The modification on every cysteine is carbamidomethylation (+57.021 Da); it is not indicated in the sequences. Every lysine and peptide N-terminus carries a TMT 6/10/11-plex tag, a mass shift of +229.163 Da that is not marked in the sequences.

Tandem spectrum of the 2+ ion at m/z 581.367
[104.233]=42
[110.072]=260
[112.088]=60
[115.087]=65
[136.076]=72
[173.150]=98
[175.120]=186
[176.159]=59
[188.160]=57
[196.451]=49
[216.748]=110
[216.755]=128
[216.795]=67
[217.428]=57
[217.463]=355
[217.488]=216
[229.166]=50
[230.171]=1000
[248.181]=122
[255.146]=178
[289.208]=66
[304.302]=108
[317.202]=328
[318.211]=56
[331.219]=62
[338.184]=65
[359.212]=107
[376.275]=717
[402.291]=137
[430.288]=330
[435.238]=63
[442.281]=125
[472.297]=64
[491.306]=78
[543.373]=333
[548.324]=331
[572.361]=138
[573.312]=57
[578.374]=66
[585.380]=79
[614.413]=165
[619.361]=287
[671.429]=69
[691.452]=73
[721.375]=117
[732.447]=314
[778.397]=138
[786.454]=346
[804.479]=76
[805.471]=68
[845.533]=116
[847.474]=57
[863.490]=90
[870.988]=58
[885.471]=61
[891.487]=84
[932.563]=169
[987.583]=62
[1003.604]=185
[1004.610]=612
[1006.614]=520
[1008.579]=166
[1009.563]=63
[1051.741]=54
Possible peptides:
  SILAGDK, probability 0.99
PTMs: only the fixed ones
Formula: C46[13C]8H94N10[15N]2O15
Share of listed intensity explained: 45%
Bond coverage: 6 of 6
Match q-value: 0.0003
Peak annotations:
230.171 tag ion
376.275 y1
786.454 b6
543.373 b3
548.324 y3
430.288 b2
317.202 b1
732.447 y5
619.361 y4
614.413 b4
572.361 prec-H2O(2+)
402.291 a2
845.533 y6
491.306 y2
671.429 b5
289.208 a1

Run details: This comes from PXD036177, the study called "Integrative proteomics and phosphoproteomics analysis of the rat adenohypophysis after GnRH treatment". The origin of the sample is Rattus norvegicus. Recorded for this sample: material: adenohypophysis; multiplexed conditions: negative control and GnRH (gonadorelin) treated. Digestion of the proteins employed trypsin. Tandem mass spectra were obtained on Q Exactive HF by means of HCD fragmentation.